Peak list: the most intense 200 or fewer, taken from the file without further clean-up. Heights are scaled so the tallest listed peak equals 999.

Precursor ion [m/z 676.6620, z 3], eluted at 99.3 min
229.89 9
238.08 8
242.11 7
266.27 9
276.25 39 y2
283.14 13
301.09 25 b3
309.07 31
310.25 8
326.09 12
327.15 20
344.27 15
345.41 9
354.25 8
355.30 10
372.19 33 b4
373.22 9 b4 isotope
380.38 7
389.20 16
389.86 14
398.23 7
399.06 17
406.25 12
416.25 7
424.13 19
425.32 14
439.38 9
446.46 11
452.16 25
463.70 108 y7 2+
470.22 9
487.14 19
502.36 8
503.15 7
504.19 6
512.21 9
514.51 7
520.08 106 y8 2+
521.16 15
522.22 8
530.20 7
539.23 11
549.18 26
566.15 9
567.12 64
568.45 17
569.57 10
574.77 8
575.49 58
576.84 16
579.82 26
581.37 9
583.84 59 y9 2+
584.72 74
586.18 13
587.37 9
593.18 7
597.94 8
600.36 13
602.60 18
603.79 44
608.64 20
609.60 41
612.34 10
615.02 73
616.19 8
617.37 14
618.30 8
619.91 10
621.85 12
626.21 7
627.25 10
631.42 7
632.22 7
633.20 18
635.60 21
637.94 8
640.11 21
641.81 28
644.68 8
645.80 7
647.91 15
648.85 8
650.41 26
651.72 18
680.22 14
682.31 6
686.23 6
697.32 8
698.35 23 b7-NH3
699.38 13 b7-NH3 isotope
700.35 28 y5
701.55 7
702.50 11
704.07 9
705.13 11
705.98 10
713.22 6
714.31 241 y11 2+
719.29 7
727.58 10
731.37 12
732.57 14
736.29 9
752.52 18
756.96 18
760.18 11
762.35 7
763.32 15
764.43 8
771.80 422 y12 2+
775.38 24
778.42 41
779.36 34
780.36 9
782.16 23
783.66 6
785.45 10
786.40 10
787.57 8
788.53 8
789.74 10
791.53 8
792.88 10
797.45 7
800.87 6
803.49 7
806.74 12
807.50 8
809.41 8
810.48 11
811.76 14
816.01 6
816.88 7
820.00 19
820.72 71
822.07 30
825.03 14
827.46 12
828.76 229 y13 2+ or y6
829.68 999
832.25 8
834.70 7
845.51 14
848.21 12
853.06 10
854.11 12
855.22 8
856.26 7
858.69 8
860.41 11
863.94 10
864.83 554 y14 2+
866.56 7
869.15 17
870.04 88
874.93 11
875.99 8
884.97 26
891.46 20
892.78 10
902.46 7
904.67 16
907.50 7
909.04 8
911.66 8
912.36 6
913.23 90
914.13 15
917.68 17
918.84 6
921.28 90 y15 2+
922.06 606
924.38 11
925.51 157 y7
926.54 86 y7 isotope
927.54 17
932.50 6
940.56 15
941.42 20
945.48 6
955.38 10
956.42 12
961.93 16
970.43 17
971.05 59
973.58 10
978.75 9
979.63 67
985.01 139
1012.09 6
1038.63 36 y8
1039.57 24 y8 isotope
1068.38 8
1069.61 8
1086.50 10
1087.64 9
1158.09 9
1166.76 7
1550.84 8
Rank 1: ADNADDLFQIPKNFYKE, 0.99
PTMs: none
Precursor error: +0.3 ppm
Share of listed intensity explained: 34%
Cleavages seen: 10 of 16
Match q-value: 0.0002
Protein: Probable protein transport protein Sec61 subunit gamma (sss1, Q09827)
Neutral mass: 2026.964 Da
Residues the ladder does not order: A1-D2, L7-F8, P11-K12, N13-Y15, K16-E17

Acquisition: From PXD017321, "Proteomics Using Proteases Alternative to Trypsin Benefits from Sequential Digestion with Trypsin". The sample comes from Schizosaccharomyces pombe OY26. Experimental condition: strain: oy26; material: whole cell lysate; extract: in-gel digest with GluC. Protein digestion was performed with Glu-C. Instrument and fragmentation method: LTQ Orbitrap Elite, CID. Low-resolution MS/MS; allow 0.5 m/z on fragment masses.